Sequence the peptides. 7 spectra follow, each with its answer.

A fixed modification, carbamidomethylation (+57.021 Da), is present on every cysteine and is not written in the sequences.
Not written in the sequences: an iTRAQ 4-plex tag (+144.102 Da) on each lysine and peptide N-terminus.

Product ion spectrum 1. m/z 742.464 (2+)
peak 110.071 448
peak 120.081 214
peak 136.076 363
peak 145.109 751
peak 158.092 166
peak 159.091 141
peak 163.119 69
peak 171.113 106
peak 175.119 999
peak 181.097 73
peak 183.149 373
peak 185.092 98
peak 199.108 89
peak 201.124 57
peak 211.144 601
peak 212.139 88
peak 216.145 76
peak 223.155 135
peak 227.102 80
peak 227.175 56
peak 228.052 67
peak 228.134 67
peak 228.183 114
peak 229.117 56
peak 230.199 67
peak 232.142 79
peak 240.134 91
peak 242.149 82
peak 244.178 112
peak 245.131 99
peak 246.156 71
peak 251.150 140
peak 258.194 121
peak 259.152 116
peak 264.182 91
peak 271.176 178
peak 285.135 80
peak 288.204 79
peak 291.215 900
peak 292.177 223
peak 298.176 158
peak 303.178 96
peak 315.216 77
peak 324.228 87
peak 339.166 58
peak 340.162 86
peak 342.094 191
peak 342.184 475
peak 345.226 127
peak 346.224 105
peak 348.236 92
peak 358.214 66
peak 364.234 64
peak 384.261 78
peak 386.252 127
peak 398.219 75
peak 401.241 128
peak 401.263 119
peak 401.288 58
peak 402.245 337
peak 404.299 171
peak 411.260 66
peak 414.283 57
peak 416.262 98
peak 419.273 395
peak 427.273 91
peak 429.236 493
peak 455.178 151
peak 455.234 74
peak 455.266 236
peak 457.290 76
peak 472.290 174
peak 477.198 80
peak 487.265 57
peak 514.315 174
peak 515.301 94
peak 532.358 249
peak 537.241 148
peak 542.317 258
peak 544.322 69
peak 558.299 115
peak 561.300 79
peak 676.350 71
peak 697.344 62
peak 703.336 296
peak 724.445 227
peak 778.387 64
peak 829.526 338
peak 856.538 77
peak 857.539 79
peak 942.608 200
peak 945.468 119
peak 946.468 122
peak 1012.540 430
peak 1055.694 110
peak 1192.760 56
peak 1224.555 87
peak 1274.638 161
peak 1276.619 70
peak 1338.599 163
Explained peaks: 291.215: y_1, 419.273: y_2, 532.358: y_3, 829.526: y_6, 942.608: y_7, 1055.694: y_8, 1192.760: y_9, 292.177: b_1, 429.236: b_2, 542.317: b_3, 401.263: y_2-H2O, 402.245: y_2-NH3, 264.182: a_1, 401.241: a_2, 298.176: ISP internal, 324.228: PLI internal, 364.234: HLI internal, 411.260: LISP internal, 110.071: imm(H), 120.081: imm(F), 145.109: cleaved tag
Best match: FHLISPLIQK (prob. 99%)
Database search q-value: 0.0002; Organism: Mus musculus

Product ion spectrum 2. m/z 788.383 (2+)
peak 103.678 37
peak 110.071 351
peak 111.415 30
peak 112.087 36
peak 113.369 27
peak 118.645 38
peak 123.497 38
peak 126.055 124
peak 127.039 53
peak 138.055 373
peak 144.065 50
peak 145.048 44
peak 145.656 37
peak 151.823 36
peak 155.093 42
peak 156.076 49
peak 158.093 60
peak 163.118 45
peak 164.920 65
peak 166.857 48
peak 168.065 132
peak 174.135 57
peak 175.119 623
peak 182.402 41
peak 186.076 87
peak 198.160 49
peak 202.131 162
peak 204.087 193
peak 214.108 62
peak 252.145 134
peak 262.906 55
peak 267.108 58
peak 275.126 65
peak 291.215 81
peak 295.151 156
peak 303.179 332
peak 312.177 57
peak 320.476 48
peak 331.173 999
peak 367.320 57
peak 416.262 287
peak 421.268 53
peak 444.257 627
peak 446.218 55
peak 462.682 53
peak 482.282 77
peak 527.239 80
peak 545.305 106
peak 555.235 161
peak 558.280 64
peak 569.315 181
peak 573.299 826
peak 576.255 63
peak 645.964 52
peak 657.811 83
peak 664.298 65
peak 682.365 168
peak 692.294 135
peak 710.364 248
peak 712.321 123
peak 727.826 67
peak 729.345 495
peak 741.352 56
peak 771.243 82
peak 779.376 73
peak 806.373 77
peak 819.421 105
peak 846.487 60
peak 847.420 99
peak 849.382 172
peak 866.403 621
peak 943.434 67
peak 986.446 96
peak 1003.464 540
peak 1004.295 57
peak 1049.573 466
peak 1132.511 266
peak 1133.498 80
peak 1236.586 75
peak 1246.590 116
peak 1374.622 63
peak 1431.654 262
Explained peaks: 175.119: y_1, 312.177: y_2, 482.282: y_4, 569.315: y_5, 729.345: y_6, 866.403: y_7, 1003.464: y_8, 1132.511: y_9, 1374.622: y_11, 202.131: b_1, 331.173: b_2, 444.257: b_3, 573.299: b_4, 710.364: b_5, 847.420: b_6, 576.255: b_9++, 158.093: y_1-NH3, 295.151: y_2-NH3, 712.321: y_6-NH3, 849.382: y_7-NH3, 986.446: y_8-NH3, 1133.498: b_9-H2O, 174.135: a_1, 303.179: a_2, 416.262: a_3, 545.305: a_4, 682.365: a_5, 819.421: a_6, 779.376: precursor-H2O++, 267.108: EH internal, 275.126: HH internal, 110.071: imm(H), 112.087: imm(R-NH3)
Best match: GEIEHHCSGLHR (prob. 99%)
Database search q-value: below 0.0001; Organism: Mus musculus

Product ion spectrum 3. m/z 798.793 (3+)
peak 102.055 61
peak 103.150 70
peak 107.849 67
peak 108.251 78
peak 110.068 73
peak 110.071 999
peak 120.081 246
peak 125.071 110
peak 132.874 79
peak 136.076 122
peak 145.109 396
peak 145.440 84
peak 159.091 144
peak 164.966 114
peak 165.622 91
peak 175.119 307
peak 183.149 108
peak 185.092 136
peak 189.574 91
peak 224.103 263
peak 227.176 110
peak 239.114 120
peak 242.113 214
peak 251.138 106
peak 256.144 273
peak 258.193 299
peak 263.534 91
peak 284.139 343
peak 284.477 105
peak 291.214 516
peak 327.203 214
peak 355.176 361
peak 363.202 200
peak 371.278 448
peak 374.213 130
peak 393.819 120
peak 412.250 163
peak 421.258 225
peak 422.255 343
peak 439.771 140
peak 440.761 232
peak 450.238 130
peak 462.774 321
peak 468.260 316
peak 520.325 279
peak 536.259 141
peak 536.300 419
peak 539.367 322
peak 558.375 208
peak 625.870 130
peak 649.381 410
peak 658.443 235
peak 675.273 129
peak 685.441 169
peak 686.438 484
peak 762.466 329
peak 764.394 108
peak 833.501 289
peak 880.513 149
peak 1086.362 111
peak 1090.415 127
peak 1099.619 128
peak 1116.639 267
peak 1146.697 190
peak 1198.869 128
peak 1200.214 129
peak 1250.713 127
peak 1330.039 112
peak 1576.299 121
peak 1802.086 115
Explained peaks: 291.214: y_1, 422.255: y_2, 536.300: y_3, 649.381: y_4, 762.466: y_5, 833.501: y_6, 1116.639: y_8, 258.193: b_1, 371.278: b_2, 539.367: b_4, 686.438: b_5, 412.250: b_6++, 462.774: b_7++, 1099.619: y_8-NH3, 658.443: a_5, 185.092: PS internal, 224.103: PSG-H2O internal, 227.176: LL internal, 239.114: HT internal, 242.113: PSG internal, 256.144: PW-CO internal, 284.139: PW internal, 355.176: PWA internal, 468.260: IPWA internal, 110.071: imm(H), 120.081: imm(F), 159.091: imm(W), 145.109: cleaved tag
Best match: LLPAFHTPSGIPWALLNMK (prob. 99%)
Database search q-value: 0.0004

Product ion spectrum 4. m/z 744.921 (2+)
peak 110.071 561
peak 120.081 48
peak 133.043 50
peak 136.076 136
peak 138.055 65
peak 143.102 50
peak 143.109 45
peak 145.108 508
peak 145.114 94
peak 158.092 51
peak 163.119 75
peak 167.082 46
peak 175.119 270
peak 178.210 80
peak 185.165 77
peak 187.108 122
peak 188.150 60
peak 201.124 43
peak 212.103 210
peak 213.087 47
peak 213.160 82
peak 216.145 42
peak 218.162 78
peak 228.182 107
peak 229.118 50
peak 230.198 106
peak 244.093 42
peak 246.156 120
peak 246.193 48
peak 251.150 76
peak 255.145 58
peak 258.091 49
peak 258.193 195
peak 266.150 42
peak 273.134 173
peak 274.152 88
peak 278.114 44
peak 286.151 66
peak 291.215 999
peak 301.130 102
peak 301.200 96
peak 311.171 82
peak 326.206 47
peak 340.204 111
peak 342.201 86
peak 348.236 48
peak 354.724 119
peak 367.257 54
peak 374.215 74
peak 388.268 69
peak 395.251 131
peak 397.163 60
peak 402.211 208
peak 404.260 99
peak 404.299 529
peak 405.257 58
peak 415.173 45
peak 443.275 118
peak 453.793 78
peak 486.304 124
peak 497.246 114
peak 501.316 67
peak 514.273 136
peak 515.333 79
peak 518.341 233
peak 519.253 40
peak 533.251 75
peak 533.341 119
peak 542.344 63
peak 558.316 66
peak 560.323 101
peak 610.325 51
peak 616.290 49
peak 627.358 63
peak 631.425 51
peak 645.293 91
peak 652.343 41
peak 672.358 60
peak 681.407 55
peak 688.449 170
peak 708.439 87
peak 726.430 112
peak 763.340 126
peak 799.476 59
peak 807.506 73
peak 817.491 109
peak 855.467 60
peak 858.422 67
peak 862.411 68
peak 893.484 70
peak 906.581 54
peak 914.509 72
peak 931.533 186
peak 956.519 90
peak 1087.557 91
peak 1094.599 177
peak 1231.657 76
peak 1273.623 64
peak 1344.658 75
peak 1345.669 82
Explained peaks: 291.215: y_1, 404.299: y_2, 518.341: y_3, 631.425: y_4, 688.449: y_5, 817.491: y_6, 931.533: y_7, 1094.599: y_8, 1231.657: y_9, 258.193: b_1, 395.251: b_2, 558.316: b_3, 672.358: b_4, 858.422: b_6, 501.316: y_3-NH3, 799.476: y_6-H2O, 914.509: y_7-NH3, 230.198: a_1, 367.257: a_2, 415.173: HYN internal, 110.071: imm(H), 136.076: imm(Y), 145.108: cleaved tag
Best match: LHYNEGLNIK (prob. 99%)
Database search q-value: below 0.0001

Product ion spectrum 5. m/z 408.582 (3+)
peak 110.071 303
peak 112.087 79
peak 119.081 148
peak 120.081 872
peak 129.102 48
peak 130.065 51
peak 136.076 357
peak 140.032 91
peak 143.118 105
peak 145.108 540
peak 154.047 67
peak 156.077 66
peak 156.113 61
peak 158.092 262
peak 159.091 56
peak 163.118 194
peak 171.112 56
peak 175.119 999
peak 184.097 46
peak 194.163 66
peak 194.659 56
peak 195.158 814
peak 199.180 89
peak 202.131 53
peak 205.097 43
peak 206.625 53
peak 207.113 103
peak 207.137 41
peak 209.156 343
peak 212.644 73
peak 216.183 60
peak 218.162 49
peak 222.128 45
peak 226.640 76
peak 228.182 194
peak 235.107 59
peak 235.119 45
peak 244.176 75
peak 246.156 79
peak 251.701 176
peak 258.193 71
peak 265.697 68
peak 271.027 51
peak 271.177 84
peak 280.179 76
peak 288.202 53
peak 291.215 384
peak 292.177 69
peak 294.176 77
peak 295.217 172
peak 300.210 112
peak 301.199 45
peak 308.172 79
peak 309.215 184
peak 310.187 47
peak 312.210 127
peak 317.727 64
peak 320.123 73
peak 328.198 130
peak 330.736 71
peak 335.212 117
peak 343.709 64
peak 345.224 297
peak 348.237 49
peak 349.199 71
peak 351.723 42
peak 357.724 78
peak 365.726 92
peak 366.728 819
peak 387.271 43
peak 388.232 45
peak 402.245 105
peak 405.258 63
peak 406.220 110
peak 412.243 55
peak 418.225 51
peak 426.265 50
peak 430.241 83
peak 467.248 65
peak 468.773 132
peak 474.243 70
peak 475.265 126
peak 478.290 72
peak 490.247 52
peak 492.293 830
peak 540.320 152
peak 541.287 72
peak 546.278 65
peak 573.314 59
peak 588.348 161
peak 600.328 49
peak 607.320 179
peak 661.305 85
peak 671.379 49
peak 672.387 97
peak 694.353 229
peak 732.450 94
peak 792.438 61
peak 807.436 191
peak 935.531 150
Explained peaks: 175.119: y_1, 288.202: y_2, 345.224: y_3, 492.293: y_4, 607.320: y_5, 694.353: y_6, 807.436: y_7, 209.156: b_1++, 265.697: b_2++, 309.215: b_3++, 732.450: b_4, 366.728: b_4++, 468.773: b_6++, 158.092: y_1-NH3, 271.177: y_2-NH3, 328.198: y_3-NH3, 475.265: y_4-NH3, 300.210: b_3-H2O++, 357.724: b_4-H2O++, 143.118: GI-CO internal, 171.112: GI internal, 205.097: FG internal, 320.123: DFG internal, 112.087: imm(R-NH3), 120.081: imm(F), 145.108: cleaved tag
Best match: KLSDFGIR (prob. 99%)
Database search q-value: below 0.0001; Organism: Mus musculus

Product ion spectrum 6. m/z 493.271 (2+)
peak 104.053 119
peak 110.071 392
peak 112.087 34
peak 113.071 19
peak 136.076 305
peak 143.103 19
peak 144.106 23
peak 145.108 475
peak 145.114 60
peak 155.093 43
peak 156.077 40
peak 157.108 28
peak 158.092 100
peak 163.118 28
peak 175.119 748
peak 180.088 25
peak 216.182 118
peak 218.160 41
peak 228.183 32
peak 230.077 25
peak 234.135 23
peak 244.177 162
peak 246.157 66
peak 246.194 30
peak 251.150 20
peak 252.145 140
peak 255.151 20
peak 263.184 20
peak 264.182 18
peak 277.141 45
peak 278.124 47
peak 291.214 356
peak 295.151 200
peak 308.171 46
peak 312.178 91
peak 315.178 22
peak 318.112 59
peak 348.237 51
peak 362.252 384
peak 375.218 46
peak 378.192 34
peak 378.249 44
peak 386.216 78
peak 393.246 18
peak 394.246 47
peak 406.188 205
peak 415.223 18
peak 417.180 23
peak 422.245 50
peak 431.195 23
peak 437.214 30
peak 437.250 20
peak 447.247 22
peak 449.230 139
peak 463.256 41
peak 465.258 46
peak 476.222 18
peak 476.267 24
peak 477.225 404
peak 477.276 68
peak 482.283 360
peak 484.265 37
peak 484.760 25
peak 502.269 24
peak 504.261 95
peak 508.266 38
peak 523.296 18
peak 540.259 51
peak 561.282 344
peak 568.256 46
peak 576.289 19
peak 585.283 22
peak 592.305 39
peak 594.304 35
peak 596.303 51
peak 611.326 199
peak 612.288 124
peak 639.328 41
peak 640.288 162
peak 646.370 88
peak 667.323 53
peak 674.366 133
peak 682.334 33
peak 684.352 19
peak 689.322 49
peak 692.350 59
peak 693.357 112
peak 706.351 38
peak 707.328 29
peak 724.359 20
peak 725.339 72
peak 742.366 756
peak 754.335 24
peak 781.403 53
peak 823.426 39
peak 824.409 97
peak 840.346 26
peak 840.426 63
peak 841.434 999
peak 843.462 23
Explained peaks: 175.119: y_1, 312.178: y_2, 482.283: y_4, 611.326: y_5, 742.366: y_6, 244.177: b_1, 375.218: b_2, 504.261: b_3, 561.282: b_4, 674.366: b_5, 157.108: y_1-H2O, 158.092: y_1-NH3, 295.151: y_2-NH3, 465.258: y_4-NH3, 594.304: y_5-NH3, 724.359: y_6-H2O, 725.339: y_6-NH3, 216.182: a_1, 476.267: a_3, 646.370: a_5, 484.265: precursor-H2O++, 484.760: precursor-NH3++, 308.171: GLH internal, 318.112: MEG internal, 431.195: MEGL internal, 437.214: EGLH internal, 104.053: imm(M), 110.071: imm(H), 112.087: imm(R-NH3), 145.108: cleaved tag
Best match: VMEGLHR (prob. 99%)
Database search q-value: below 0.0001; Organism: Mus musculus

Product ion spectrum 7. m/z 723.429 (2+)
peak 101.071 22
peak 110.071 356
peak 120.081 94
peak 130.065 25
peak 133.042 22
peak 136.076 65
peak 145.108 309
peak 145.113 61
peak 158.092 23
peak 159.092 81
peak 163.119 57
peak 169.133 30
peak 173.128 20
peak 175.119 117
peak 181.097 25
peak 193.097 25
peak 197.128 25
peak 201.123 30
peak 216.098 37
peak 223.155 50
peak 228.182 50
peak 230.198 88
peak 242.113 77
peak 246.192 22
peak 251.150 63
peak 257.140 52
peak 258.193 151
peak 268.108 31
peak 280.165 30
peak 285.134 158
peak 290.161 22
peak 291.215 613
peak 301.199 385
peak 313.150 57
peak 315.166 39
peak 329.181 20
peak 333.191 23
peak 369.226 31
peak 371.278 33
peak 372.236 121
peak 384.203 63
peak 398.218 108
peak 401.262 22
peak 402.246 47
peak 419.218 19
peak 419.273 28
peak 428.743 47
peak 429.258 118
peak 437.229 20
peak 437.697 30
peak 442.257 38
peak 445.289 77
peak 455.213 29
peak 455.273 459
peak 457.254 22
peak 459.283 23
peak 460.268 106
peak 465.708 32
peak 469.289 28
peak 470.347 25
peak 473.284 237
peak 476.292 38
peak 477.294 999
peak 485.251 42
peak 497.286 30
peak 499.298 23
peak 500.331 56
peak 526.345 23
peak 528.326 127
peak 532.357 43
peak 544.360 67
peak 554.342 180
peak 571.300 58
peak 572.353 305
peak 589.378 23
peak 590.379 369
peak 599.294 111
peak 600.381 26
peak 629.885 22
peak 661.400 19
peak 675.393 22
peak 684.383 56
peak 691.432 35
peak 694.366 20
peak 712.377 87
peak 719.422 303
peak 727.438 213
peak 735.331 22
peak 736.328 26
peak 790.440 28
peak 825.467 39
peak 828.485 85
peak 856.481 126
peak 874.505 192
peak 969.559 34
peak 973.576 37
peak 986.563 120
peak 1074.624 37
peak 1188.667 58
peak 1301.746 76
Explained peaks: 291.215: y_1, 477.294: y_2, 590.379: y_3, 727.438: y_4, 874.505: y_5, 973.576: y_6, 1074.624: y_7, 1188.667: y_8, 258.193: b_1, 372.236: b_2, 473.284: b_3, 572.353: b_4, 719.422: b_5, 856.481: b_6, 428.743: b_6++, 969.559: b_7, 459.283: y_2-H2O, 460.268: y_2-NH3, 455.273: b_3-H2O, 554.342: b_4-H2O, 230.198: a_1, 445.289: a_3, 544.360: a_4, 828.485: a_6, 173.128: TV-CO internal, 201.123: TV internal, 216.098: NT internal, 223.155: HI-CO internal, 251.150: HI internal, 257.140: FH-CO internal, 285.134: FH internal, 315.166: NTV internal, 384.203: VFH internal, 398.218: FHI internal, 437.229: HIW internal, 485.251: TVFH internal, 497.286: VFHI internal, 110.071: imm(H), 120.081: imm(F), 159.092: imm(W), 145.108: cleaved tag
Best match: INTVFHIWK (prob. 99%)
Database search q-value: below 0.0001; Organism: Mus musculus

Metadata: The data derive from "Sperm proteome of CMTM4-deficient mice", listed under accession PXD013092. Source species: Mus musculus. Sample conditions: material: sperm; itraq mix: Cmtm4 knockout and wild type. Enzymatic digestion was performed using trypsin. These spectra were measured on Q Exactive.